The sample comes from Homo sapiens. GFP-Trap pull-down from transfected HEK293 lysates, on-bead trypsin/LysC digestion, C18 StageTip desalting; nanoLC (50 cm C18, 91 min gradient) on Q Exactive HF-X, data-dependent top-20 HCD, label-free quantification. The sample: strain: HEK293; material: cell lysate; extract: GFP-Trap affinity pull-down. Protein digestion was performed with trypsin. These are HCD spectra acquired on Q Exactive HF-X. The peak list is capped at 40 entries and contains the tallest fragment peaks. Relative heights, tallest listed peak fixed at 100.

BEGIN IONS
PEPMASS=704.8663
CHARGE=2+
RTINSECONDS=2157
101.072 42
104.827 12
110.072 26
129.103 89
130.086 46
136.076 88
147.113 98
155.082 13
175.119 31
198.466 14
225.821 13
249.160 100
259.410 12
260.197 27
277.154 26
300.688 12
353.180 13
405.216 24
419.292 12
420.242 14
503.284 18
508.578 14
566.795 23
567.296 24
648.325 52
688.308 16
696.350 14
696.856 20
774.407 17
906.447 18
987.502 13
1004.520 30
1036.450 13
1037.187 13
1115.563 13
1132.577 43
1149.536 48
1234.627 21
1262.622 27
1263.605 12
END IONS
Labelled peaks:
a_2	249.160
y_1	147.113
y_1-H2O	129.103
imm Y	136.076
y_10++	648.325
b_9	1149.536
y_1-NH3	130.086
y_9	1132.577
imm Q	101.072
y_8	1004.520
y_2	260.197
b_10	1262.622
b_2	277.154
b_3	405.216
y_9++ iso1	567.296
y_9++	566.795
a_10	1234.627
p-NH3++ iso1	696.856
y_4	503.284
b_7	906.447
y_6	774.407
p-NH3++	696.350
y_8-NH3	987.502
y_9-NH3	1115.563
Match: IYQMVRDENLK - 99%
Mods: none
Elemental formula: C61H101N17O19S
Monoisotopic mass: 1407.7180 Da
Mass error: +0.0 ppm
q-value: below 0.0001
From protein: Ubiquitin carboxyl-terminal hydrolase 24 (USP24, Q9UPU5)
Location: 2116-2126
Neutral mass: 1407.718 Da